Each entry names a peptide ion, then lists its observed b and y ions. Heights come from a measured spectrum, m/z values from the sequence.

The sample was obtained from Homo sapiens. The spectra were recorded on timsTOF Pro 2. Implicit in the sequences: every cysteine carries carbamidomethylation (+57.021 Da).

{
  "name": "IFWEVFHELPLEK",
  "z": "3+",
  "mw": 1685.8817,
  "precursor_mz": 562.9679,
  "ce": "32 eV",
  "msms": [[261.160, 61, "b2"], [389.239, 60, "y3"], [486.292, 63, "y4"], [506.777, 100, "y8^2"], [599.376, 41, "y5"], [620.832, 47, "y10^2"], [706.374, 27, "b11^2"], [713.872, 55, "y11^2"], [728.419, 12, "y6"], [787.406, 50, "y12^2"], [865.478, 33, "y7"], [1012.546, 39, "y8"], [1088.520, 33, "b8"], [1111.615, 18, "y9"], [1240.657, 19, "y10"], [1426.737, 27, "y11"]]
}

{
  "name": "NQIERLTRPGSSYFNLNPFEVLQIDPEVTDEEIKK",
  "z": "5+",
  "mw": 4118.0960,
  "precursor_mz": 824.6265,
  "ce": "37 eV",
  "msms": [[275.208, 32, "y2"], [377.714, 22, "b6^2"], [428.238, 21, "b7^2"], [431.729, 33, "y7^2"], [481.264, 2, "y8^2"], [506.288, 29, "b8^2"], [517.334, 15, "y4"], [545.785, 23, "y9^2"], [594.311, 100, "y10^2"], [626.841, 12, "b11^2"], [641.337, 29, "b5"], [646.377, 26, "y5"], [651.825, 33, "y11^2"], [670.357, 30, "b12^2"], [708.367, 23, "y12^2"], [751.889, 33, "b13^2"], [754.421, 10, "b6"], [761.404, 31, "y6"], [772.396, 31, "y13^2"], [825.423, 76, "b14^2"], [828.938, 73, "y14^2"], [862.452, 13, "y7"], [878.472, 42, "y15^2"], [882.445, 88, "b15^2"], [938.987, 61, "b16^2"], [942.994, 25, "y16^2"], [961.520, 11, "y8"], [996.008, 84, "b17^2"], [1011.569, 23, "b8"], [1016.528, 14, "y17^2"], [1044.535, 6, "b18^2"], [1065.054, 67, "y18^2"], [1090.563, 11, "y9"], [1118.069, 20, "b19^2"], [1122.076, 31, "y19^2"], [1178.618, 22, "y20^2"], [1182.590, 28, "b20^2"], [1187.615, 19, "y10"], [1232.124, 23, "b21^2"], [1288.666, 5, "b22^2"], [1302.642, 17, "y11"], [1415.726, 2, "y12"], [1543.785, 14, "y13"]]
}

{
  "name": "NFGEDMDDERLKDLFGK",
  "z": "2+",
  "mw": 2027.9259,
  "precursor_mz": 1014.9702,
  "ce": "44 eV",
  "msms": [[351.203, 57, "y3"], [464.287, 100, "y4"], [563.210, 88, "b5"], [579.314, 54, "y5"], [809.277, 57, "b7"], [924.304, 55, "b8"], [1105.636, 46, "y9"], [1565.654, 40, "b13"]]
}

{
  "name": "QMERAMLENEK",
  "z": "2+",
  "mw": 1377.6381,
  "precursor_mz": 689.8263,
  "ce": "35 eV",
  "msms": [[276.155, 70, "y2"], [390.198, 94, "y3"], [519.241, 84, "y4"], [545.250, 49, "b4"], [616.287, 47, "b5"], [632.325, 59, "y5"], [747.328, 37, "b6"], [834.403, 75, "y7"], [860.412, 54, "b7"], [989.454, 100, "b8"], [1103.497, 35, "b9"], [1232.540, 56, "b10"]]
}

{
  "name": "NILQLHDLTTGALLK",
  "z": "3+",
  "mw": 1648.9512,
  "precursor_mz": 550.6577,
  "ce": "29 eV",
  "msms": [[228.134, 34, "b2"], [260.197, 27, "y2"], [341.218, 26, "b3"], [469.277, 33, "b4"], [501.340, 27, "y5"], [524.793, 24, "b9^2"], [534.806, 29, "y10^2"], [575.317, 34, "b10^2"], [591.348, 17, "y11^2"], [602.387, 32, "y6"], [655.377, 26, "y12^2"], [703.435, 23, "y7"], [711.919, 100, "y13^2"], [768.461, 51, "y14^2"], [816.519, 18, "y8"], [931.546, 17, "y9"], [1048.579, 14, "b9"], [1068.605, 24, "y10"], [1181.689, 23, "y11"], [1277.685, 18, "b12"]]
}

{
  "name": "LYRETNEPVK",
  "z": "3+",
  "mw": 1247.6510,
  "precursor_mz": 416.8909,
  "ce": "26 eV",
  "msms": [[246.181, 36, "y2"], [277.155, 53, "b2"], [343.234, 100, "y3"], [389.198, 77, "b6^2"], [433.256, 40, "b3"], [472.277, 33, "y4"], [486.759, 58, "y8^2"], [502.246, 46, "b8^2"], [551.780, 53, "b9^2"], [562.298, 39, "b4"], [568.291, 61, "y9^2"], [586.320, 38, "y5"], [663.346, 44, "b5"], [687.367, 19, "y6"], [777.389, 28, "b6"], [816.410, 37, "y7"], [906.432, 30, "b7"]]
}

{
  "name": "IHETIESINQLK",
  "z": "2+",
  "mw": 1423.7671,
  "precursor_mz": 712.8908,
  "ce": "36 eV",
  "msms": [[251.150, 73, "b2"], [260.197, 93, "y2"], [380.193, 68, "b3"], [481.241, 57, "b4"], [502.298, 40, "y4"], [594.325, 78, "b5"], [615.382, 100, "y5"], [702.414, 51, "y6"], [723.367, 65, "b6"], [810.399, 39, "b7"], [831.457, 60, "y7"], [923.483, 71, "b8"], [944.541, 38, "y8"], [1037.526, 7, "b9"], [1045.589, 35, "y9"], [1165.585, 32, "b10"], [1174.631, 94, "y10"], [1278.669, 31, "b11"], [1311.690, 53, "y11"]]
}

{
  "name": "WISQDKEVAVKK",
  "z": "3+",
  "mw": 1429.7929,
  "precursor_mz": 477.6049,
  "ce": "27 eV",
  "msms": [[275.208, 48, "y2"], [300.171, 28, "b2"], [374.276, 27, "y3"], [387.203, 40, "b3"], [401.263, 29, "y7^2"], [444.217, 35, "b7^2"], [445.313, 70, "y4"], [458.777, 55, "y8^2"], [522.806, 40, "y9^2"], [544.382, 92, "y5"], [566.322, 100, "y10^2"], [622.864, 46, "y11^2"], [630.288, 23, "b5"], [673.424, 31, "y6"], [758.383, 32, "b6"], [801.519, 37, "y7"], [887.426, 29, "b7"], [916.546, 17, "y8"], [1057.531, 14, "b9"], [1131.637, 30, "y10"]]
}

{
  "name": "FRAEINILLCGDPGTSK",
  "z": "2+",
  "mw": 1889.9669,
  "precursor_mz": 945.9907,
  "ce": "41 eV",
  "msms": [[489.267, 66, "y5"], [821.346, 39, "y8"], [844.468, 45, "b7"], [934.430, 61, "y9"], [957.552, 57, "b8"], [1160.598, 18, "y11"], [1230.666, 54, "b10"], [1274.641, 58, "y12"], [1402.715, 100, "b12"], [1499.767, 70, "b13"]]
}

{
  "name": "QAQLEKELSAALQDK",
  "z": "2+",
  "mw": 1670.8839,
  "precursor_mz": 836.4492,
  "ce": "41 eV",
  "msms": [[262.140, 70, "y2"], [328.162, 65, "b3"], [441.246, 46, "b4"], [503.282, 66, "y4"], [570.288, 100, "b5"], [645.357, 37, "y6"], [698.383, 8, "b6"], [732.389, 84, "y7"], [827.426, 67, "b7"], [845.473, 70, "y8"], [940.510, 87, "b8"], [974.515, 100, "y9"], [1027.542, 39, "b9"], [1098.579, 83, "b10"], [1102.610, 91, "y10"], [1282.700, 53, "b12"], [1344.737, 70, "y12"]]
}

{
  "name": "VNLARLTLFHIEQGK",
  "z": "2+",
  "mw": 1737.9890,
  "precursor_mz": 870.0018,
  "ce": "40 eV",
  "msms": [[332.193, 82, "y3"], [461.235, 100, "y4"], [574.320, 50, "y5"], [711.378, 86, "y6"], [858.447, 67, "y7"], [1165.684, 46, "b10"], [1412.801, 35, "y12"]]
}